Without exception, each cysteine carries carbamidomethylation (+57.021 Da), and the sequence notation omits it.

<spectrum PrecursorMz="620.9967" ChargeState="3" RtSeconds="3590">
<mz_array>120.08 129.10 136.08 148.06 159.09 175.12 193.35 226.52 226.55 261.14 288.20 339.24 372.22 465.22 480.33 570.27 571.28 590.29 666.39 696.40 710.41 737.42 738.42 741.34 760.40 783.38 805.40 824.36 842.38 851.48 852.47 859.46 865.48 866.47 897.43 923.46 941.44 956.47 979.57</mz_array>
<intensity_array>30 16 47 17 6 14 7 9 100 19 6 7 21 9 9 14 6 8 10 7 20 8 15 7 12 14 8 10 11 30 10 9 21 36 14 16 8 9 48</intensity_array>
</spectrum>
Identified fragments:
* 136.08 = Imm-Y
* 175.12 = y1
* 480.33 = b4
* 570.27 = y4
* 666.39 = b6
* 737.42 = b7
* 783.38 = y6
* 851.48 = b8
* 897.43 = y7
Candidates, best first:
1. RLPIEGANLNNVYTMR | firm
Formula: C80H133N25O24S
Calculated monoisotopic mass: 1859.9676 Da
Error: +0.4 ppm
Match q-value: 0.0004
From protein: Rieske domain-containing protein (FOMPIDRAFT_1110795, S8ES04)
Location: 239-254
Precursor neutral mass: 1859.968 Da
Apparently also in the isolation window: AAHNAFETVYGLAM[Oxidation]PGAK, 3+, precursor 621.97. Ions: y4 372.22, b5 465.22, y8 760.40, b8 842.38, y9 923.46, b9 941.44

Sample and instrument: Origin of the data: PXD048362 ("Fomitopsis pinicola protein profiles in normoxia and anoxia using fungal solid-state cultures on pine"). This one is from Fomitopsis pinicola. The peptides result from digestion with trypsin. Spectrometer: Orbitrap Exploris 480.